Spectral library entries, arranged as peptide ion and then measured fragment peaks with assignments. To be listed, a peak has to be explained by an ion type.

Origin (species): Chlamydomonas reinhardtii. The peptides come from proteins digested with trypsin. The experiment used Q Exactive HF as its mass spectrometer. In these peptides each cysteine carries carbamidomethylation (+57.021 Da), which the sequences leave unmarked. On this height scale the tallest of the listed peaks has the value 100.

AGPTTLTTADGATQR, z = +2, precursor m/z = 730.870
171.113 2 internal PT-CO
175.119 2 y1
181.097 1 internal PT-H2O
199.108 1 internal PT
226.119 2 b3
238.119 2 internal GPT-H2O
256.129 2 internal GPT
309.155 2 b4-H2O
357.178 1 internal GPTT
410.204 2 y8^2
523.282 3 b6-H2O
532.283 29 y5
559.279 3 y11-NH3^2
647.308 8 y6
718.346 21 y7
819.393 35 y8
920.443 100 y9
1033.526 69 y10
1134.567 49 y11
Confidence in the match: 99%

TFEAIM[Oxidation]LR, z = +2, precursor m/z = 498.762
102.055 1 immonium E
158.092 2 y1-NH3
175.119 6 y1
221.128 29 a2
249.123 6 b2
288.202 2 y2
435.241 3 y3
484.325 5 y4-CH4SO
548.320 7 y4
555.360 27 y5-CH4SO
619.359 16 y5
684.403 100 y6-CH4SO
748.402 41 y6
Confidence in the match: 99%